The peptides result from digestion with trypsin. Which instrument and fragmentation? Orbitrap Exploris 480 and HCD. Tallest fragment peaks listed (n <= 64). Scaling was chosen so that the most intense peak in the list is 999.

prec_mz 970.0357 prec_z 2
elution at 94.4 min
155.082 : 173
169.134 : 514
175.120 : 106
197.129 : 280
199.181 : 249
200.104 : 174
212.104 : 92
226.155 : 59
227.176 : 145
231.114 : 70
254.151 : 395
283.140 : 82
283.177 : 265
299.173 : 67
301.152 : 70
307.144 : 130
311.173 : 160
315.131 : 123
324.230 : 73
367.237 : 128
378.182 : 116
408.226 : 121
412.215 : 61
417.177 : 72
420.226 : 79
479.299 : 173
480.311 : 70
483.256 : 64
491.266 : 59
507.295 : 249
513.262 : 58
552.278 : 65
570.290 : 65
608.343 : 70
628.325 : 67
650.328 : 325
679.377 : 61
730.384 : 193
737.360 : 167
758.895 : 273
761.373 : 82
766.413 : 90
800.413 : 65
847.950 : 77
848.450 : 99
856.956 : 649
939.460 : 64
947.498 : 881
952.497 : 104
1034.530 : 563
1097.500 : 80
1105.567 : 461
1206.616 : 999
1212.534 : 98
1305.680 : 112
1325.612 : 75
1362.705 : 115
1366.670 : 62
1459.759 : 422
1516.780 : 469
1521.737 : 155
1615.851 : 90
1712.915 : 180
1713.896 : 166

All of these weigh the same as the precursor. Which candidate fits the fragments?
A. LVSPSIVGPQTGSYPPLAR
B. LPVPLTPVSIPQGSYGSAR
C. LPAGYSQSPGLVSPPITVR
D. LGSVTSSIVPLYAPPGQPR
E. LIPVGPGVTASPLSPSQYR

E (LIPVGPGVTASPLSPSQYR).

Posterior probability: 99%
Peak identities:
1206.616	y11
947.498	y8
856.956	y17^2+
1034.530	y9
169.134	internal PV-28
1516.780	y15
1105.567	y10
1459.759	y14
254.151	internal PVG
650.328	y5
197.129	internal PV
758.895	y15^2+
199.181	a2
507.295	internal PVGPGV
730.384	y14^2+
1712.915	y17
155.082	internal GP
737.360	y6
311.173	internal VGPG
227.176	b2
367.237	internal IPVG
408.226	internal PVGPG
1362.705	y13
1305.680	y12
175.120	y1
848.450	y17-18^2+ M+1
212.104	internal GPG
1615.851	y16
847.950	y17-18^2+
324.230	b3